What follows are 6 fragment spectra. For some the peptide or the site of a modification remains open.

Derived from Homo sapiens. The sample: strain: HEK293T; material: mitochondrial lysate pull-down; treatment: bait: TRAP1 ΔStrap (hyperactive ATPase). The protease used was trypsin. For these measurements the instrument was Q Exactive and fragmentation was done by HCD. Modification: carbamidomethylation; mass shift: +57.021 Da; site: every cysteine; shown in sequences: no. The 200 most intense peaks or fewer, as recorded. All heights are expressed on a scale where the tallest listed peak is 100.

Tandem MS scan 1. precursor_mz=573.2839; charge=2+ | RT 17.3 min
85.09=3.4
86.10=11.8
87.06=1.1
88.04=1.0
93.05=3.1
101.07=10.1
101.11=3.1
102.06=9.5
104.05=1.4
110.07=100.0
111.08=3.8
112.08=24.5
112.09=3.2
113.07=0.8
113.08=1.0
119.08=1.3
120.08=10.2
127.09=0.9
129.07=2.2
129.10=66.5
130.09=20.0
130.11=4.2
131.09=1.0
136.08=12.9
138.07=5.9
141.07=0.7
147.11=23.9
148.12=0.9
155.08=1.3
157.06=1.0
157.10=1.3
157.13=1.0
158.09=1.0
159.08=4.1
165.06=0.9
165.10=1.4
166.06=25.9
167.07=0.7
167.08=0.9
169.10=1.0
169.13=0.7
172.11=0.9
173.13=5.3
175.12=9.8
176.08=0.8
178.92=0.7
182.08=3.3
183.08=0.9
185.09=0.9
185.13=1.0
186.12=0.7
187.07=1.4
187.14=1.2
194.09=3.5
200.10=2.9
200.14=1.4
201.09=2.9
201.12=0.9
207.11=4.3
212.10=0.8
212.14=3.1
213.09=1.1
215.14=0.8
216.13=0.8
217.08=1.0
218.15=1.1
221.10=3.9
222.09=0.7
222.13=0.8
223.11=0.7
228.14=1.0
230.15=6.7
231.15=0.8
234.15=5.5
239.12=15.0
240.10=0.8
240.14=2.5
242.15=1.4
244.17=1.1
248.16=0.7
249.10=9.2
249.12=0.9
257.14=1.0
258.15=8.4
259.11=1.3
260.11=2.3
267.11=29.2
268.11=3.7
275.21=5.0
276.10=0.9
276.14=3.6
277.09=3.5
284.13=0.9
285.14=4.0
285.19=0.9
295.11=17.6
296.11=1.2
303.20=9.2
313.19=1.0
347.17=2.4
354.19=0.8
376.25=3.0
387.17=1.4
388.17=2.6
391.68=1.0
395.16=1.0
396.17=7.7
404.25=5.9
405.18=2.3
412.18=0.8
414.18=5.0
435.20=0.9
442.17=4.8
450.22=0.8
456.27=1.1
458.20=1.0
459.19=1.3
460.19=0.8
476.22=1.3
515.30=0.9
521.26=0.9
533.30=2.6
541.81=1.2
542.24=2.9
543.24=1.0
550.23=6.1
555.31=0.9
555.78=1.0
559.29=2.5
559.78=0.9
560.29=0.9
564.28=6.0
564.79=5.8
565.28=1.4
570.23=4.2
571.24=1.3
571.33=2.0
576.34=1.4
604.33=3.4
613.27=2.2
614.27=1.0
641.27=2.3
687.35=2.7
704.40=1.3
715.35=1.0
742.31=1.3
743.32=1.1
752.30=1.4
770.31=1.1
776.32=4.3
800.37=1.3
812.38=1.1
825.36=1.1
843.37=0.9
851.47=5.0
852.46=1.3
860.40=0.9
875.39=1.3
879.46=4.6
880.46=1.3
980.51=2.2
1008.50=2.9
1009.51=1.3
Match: unassigned

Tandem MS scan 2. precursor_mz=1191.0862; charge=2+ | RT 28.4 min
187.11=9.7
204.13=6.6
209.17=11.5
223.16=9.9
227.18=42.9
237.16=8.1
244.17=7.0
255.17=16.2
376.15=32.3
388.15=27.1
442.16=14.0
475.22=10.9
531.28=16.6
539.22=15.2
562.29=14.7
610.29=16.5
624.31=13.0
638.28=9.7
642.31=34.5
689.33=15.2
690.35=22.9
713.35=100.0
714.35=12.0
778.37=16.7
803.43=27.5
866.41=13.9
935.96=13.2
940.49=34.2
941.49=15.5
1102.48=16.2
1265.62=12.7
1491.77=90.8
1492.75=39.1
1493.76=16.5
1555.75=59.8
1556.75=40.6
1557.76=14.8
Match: [+42.0106]-LVSDGQALPEM[+15.9949]EIHLQTNAEK
Estimated probability: 0.35
Fragment matches: VS internal = 187.11; a2 = 227.18; b2-H2O = 237.16; b2 = 255.17; SDGQ internal = 388.15; y5 = 562.29; b6-H2O = 624.31; b6 = 642.31; y6 = 690.35; b7 = 713.35; b7 M+1 = 714.35; y13++ = 778.37; y7 = 803.43; y8 = 940.49; y8 M+1 = 941.49; y13 = 1555.75; y13 M+1 = 1556.75; y13 M+2 = 1557.76

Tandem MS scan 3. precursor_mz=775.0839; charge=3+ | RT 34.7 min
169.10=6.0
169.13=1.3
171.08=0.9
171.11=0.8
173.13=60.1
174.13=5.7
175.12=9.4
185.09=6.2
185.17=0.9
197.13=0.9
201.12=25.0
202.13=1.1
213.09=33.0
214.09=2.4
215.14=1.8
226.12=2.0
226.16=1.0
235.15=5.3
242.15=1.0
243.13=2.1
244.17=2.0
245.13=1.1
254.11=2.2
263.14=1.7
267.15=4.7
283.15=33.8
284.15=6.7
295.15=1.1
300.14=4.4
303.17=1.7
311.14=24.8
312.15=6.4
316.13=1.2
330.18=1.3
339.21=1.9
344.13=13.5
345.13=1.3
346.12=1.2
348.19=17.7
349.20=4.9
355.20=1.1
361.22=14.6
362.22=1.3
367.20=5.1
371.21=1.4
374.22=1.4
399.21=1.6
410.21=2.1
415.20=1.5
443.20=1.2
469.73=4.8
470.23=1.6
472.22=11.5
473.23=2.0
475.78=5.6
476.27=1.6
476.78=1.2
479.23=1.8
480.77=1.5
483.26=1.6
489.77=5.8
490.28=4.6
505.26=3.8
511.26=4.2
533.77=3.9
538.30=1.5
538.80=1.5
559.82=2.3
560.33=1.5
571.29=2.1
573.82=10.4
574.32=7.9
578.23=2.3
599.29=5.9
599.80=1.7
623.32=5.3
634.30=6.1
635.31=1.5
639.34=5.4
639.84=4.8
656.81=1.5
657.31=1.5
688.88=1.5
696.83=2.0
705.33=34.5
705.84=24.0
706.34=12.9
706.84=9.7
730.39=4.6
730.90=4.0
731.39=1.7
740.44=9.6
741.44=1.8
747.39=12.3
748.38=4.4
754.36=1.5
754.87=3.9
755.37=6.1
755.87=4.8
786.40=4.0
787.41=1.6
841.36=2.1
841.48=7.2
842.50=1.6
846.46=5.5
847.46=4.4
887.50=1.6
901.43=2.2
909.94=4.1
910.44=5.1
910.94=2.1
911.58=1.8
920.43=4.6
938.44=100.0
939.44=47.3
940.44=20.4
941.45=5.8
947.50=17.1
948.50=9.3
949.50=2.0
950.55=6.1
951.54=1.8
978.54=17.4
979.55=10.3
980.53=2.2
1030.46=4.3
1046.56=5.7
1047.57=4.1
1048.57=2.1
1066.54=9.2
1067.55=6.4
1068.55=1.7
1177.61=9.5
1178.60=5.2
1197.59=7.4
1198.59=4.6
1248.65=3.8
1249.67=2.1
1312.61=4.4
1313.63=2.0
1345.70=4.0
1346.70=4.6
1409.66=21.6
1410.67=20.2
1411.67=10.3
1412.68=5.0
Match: [+42.0106]-VTLRLDTHPAMVTVLEMGAAR
Estimated probability: 0.75
Fragment matches: y1 = 175.12; a2 = 215.14; b2 = 243.13; PAM internal = 300.14; y4 = 374.22; PAMV internal = 399.21; b8-H2O++ = 480.77; b8++ = 489.77; b8++ M+1 = 490.28; y5 = 505.26; b9++ = 538.30; b9++ M+1 = 538.80; b10++ = 573.82; b10++ M+1 = 574.32; y6 = 634.30; b11++ = 639.34; b11++ M+1 = 639.84; b12++ = 688.88; b13-H2O++ = 730.39; b6 = 740.44; b6 M+1 = 741.44; y7 = 747.39; y7 M+1 = 748.38; b7 = 841.48; y8 = 846.46; y8 M+1 = 847.46; y9 = 947.50; y9 M+1 = 948.50; y9 M+2 = 949.50; a8 = 950.55; b8 = 978.54; y10 = 1046.56; y10 M+1 = 1047.57; y10 M+2 = 1048.57; b20-NH3++ = 1066.54; y11 = 1177.61; y12 = 1248.65; y13 = 1345.70; y13 M+1 = 1346.70

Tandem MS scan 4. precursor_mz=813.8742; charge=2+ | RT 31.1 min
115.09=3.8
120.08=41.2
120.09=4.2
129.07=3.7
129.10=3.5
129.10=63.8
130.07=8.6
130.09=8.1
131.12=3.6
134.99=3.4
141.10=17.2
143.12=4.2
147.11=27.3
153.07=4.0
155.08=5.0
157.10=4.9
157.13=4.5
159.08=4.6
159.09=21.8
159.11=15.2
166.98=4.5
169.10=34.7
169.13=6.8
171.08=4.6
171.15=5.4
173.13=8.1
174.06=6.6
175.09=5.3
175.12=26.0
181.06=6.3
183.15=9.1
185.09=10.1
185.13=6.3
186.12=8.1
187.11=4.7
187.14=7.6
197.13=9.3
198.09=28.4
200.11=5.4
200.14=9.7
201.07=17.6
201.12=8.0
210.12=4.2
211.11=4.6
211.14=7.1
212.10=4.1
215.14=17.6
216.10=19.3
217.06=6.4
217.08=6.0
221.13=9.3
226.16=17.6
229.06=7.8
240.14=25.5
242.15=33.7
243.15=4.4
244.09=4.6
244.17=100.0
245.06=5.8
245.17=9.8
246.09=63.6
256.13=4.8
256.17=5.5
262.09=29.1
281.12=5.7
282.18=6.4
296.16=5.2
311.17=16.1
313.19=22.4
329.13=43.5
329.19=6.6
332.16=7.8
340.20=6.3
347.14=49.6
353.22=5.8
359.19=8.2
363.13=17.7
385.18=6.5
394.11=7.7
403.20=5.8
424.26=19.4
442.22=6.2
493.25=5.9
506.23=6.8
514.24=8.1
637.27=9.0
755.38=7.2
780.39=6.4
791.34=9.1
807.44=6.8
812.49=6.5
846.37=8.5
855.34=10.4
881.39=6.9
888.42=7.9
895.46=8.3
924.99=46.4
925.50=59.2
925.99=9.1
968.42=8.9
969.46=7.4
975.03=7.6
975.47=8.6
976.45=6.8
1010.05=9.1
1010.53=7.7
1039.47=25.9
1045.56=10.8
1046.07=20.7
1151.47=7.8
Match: MNTLQAIW[+31.9898]MM[+15.9949]DPK
Estimated probability: 0.70
Other contenders: MNTLQAIW[+31.9898]M[+15.9949]MDPK, 0.10; MNTLQAIWM[+31.9898]M[+15.9949]DPK, 0.05
The peaks do not settle the modification site.
Fragment matches (best match): y1-H2O = 129.10; y1-NH3 = 130.09; y1 = 147.11; W immonium = 159.09; y2-H2O = 226.16; b2-NH3 = 229.06; y2 = 244.17; y2 M+1 = 245.17; b2 = 246.09; NTL-H2O internal = 311.17; LQA internal = 313.19; b3-H2O = 329.13; NTL internal = 329.19; b3 = 347.14; y3 = 359.19; MM[+15.9949]D internal = 394.11; AIW[+31.9898] internal = 403.20; b4-H2O = 442.22; y4 = 506.23; y5 = 637.27; b7-NH3 = 755.38; y6 = 855.34; y7 = 968.42; y8 = 1039.47

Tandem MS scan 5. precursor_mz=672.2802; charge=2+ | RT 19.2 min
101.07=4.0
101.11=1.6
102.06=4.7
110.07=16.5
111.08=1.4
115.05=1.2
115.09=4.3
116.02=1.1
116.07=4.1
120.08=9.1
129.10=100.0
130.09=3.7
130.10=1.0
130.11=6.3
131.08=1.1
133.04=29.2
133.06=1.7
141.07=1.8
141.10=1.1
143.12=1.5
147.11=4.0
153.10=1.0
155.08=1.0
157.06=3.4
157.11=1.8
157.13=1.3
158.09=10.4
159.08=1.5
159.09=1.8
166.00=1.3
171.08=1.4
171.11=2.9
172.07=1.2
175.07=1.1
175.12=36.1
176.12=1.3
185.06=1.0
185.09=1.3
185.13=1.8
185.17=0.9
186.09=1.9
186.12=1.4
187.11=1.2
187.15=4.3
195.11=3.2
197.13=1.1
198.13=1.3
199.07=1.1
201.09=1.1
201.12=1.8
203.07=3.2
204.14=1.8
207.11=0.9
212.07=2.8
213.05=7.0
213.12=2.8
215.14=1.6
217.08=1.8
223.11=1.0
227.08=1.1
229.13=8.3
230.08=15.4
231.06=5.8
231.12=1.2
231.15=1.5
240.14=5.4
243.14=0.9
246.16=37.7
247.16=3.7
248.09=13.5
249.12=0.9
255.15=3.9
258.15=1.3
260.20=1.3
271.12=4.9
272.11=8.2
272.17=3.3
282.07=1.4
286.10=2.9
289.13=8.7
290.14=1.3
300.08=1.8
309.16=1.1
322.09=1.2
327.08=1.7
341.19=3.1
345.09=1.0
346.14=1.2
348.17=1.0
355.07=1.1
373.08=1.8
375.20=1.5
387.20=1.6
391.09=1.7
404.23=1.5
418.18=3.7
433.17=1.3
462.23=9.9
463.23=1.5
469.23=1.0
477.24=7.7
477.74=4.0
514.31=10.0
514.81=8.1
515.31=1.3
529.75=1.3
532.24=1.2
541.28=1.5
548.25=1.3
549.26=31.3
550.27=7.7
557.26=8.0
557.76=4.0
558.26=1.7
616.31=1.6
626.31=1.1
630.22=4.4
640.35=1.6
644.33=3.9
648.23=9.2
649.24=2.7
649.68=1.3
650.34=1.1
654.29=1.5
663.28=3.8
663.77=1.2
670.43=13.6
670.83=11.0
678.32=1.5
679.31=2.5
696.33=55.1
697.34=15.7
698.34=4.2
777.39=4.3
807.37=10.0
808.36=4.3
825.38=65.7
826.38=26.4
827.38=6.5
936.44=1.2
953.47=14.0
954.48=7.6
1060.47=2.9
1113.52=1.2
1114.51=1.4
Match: [+27.9949]-SDCKEFSSEAR
Estimated probability: 0.85
Explained intensity: 58%
Bonds covered: 9 of 10
Fragment matches: K immonium = 101.11; E immonium = 102.06; F immonium = 120.08; C(cam) immonium = 133.04; SS-H2O internal = 157.06; y1-H2O = 157.11; y1-NH3 = 158.09; SS internal = 175.07; y1 = 175.12; y1 M+1 = 176.12; SE-H2O internal = 199.07; EA internal = 201.09; a2 = 203.07; b2-H2O = 213.05; SE internal = 217.08; y2-NH3 = 229.13; b2 = 231.06; KE-H2O internal = 240.14; y2 = 246.16; y2 M+1 = 247.16; KE internal = 258.15; CK internal = 289.13; CK internal M+1 = 290.14; b3-H2O = 373.08; y3 = 375.20; b3 = 391.09; CKE internal = 418.18; y4 = 462.23; y8++ = 477.24; y8++ M+1 = 477.74; y5-NH3 = 532.24; y9-H2O++ = 548.25; y5 = 549.26; y5 M+1 = 550.27; y9++ = 557.26; y9++ M+1 = 557.76; y9++ M+2 = 558.26; b5-H2O = 630.22; b5 = 648.23; b5 M+1 = 649.24; prec-H2O++ = 663.28; y6-H2O = 678.32; y6-NH3 = 679.31; y6 = 696.33; y6 M+1 = 697.34; y6 M+2 = 698.34; y7-H2O = 807.37; y7-NH3 = 808.36; y7 = 825.38; y7 M+1 = 826.38; y7 M+2 = 827.38; y8-NH3 = 936.44; y8 = 953.47; y9 = 1113.52; y9 M+1 = 1114.51

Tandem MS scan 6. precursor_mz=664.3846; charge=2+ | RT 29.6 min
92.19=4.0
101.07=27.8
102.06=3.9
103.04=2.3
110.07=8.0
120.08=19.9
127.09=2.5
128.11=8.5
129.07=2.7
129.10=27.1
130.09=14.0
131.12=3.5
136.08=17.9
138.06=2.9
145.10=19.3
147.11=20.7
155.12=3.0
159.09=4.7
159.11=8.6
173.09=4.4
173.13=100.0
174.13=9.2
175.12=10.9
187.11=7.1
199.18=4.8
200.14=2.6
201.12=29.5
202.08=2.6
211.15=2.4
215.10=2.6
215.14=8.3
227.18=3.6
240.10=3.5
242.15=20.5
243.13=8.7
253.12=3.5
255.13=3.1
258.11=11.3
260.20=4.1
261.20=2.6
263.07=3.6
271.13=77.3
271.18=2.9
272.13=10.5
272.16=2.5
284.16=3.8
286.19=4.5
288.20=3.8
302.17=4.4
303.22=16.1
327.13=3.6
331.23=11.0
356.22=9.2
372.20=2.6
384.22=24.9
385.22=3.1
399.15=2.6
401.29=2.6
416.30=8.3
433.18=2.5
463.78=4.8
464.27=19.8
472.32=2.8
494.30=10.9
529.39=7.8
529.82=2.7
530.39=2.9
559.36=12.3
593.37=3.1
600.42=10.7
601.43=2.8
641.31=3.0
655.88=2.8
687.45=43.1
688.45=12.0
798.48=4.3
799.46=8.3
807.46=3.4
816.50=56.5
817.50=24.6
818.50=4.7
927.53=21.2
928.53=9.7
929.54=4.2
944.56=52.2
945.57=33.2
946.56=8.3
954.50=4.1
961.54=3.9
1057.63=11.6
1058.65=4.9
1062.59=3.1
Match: [+27.9949]-ELLQESALIRK
Estimated probability: 0.85
Explained intensity: 61%
Bonds covered: 9 of 10
Fragment matches: Q immonium = 101.07; E immonium = 102.06; y1-H2O = 129.10; y1-NH3 = 130.09; y1 = 147.11; LL-CO internal = 199.18; LL internal = 227.18; QE-H2O internal = 240.10; LQ internal = 242.15; a2 = 243.13; b2-H2O = 253.12; QE internal = 258.11; b2 = 271.13; b2 M+1 = 272.13; SAL internal = 272.16; y2-NH3 = 286.19; y2 = 303.22; a3 = 356.22; b3 = 384.22; b3 M+1 = 385.22; y3 = 416.30; y8-H2O++ = 463.78; y8-NH3++ = 464.27; y4 = 529.39; y4 M+1 = 530.39; y5 = 600.42; y5 M+1 = 601.43; b5 = 641.31; y6 = 687.45; y6 M+1 = 688.45; y7-H2O = 798.48; y7-NH3 = 799.46; y7 = 816.50; y7 M+1 = 817.50; y7 M+2 = 818.50; y8-NH3 = 927.53; y8-NH3 M+1 = 928.53; y8 = 944.56; y8 M+1 = 945.57; y9 = 1057.63